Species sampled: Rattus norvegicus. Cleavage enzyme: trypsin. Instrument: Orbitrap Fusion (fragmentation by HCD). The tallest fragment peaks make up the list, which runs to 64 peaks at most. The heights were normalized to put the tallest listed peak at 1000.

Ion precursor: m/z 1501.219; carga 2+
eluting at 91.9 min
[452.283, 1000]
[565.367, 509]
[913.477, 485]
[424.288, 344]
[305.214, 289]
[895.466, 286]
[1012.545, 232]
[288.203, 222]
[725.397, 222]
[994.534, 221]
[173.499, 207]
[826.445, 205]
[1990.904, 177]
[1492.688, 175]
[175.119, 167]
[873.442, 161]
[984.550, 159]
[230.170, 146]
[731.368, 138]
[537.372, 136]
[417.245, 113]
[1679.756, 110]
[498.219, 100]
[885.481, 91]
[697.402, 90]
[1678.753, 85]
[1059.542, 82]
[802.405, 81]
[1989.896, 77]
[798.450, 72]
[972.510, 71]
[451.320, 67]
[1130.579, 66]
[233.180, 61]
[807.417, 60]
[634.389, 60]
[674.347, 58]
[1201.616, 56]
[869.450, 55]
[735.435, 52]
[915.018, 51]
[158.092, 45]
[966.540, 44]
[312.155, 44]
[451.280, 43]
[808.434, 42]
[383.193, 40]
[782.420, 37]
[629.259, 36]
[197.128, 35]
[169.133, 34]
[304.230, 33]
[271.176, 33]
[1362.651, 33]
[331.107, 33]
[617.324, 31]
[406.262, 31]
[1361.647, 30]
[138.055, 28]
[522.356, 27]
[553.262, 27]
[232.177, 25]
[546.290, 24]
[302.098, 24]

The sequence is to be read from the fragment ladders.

Neutral mass 3000.423 Da (precursor m/z 1501.219, 2+).

Starting from water plus a proton (19.018), the y series reads from the C-terminus:
y1 175.119: +156.101 = R
y2 288.203: +113.084 = L/I
y3 417.245: +129.042 = E
y4 546.290: +129.045 = E
y5 617.324: +71.034 = A
y6 674.347: +57.023 = G
y7 731.368: +57.021 = G
y8 802.405: +71.037 = A
y9 873.442: +71.037 = A
y10 972.510: +99.068 = V
y11 1059.542: +87.032 = S
y12 1130.579: +71.037 = A
y13 1201.616: +71.037 = A
y14 1361.647: +160.031 = C(+57.02)
y15 1492.688: +131.041 = M
y ion 1678.753: +186.065 = tentatively W, or A + D, or E + G, order unknown
y ion 1989.896: +311.143 = a gap that this step does not resolve
The last y ion falls 1011.53 short of MH+, which corresponds to a gap that this step does not resolve

Here is the b series, read from the N-terminus and starting from a proton (1.007):
b1 452.283: +451.276 = F with the terminal +304.21
b2 565.367: +113.084 = L/I
b3 725.397: +160.030 = C(+57.02)
b4 826.445: +101.048 = T
b5 913.477: +87.032 = S
b6 1012.545: +99.068 = V

These singly charged ions give only part of the sequence: (tmtpro)-FLC(cam)TSV[gap 311.143][gap 186.065]MC(cam)AASVAAGGAEELR. Leu and Ile weigh the same, so both are written L.

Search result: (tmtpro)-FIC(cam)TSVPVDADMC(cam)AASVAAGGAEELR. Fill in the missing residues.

The gap of 311.143 is PVD, calculated 311.148.
The gap of 186.065 is AD, calculated 186.064.
Whole peptide: calculated 3000.432 Da, measured 3000.423.

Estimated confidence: 0.99
Fragment assignments: 158.092 is y1-17, 169.133 is internal VP-28, 175.119 is y1, 197.128 is internal VP, 271.176 is y2-17, 288.203 is y2, 302.098 is internal DAD, 305.214 is whole tag, 312.155 is internal PVD, 383.193 is internal PVDA, 417.245 is y3, 424.288 is a1, 452.283 is b1, 498.219 is internal PVDAD, 537.372 is a2, 546.290 is y4, 565.367 is b2, 617.324 is y5, 629.259 is internal PVDADM, 674.347 is y6, 697.402 is a3, 725.397 is b3, 731.368 is y7, 798.450 is a4, 802.405 is y8, 808.434 is b4-18, 826.445 is b4, 873.442 is y9, 885.481 is a5, 895.466 is b5-18, 913.477 is b5, 972.510 is y10, 984.550 is a6, 994.534 is b6-18, 1012.545 is b6, 1059.542 is y11, 1130.579 is y12, 1201.616 is y13, 1361.647 is y14, 1362.651 is y14 isotope, 1492.688 is y15, 1678.753 is y17, 1679.756 is y17 isotope, 1989.896 is y20, 1990.904 is y20 isotope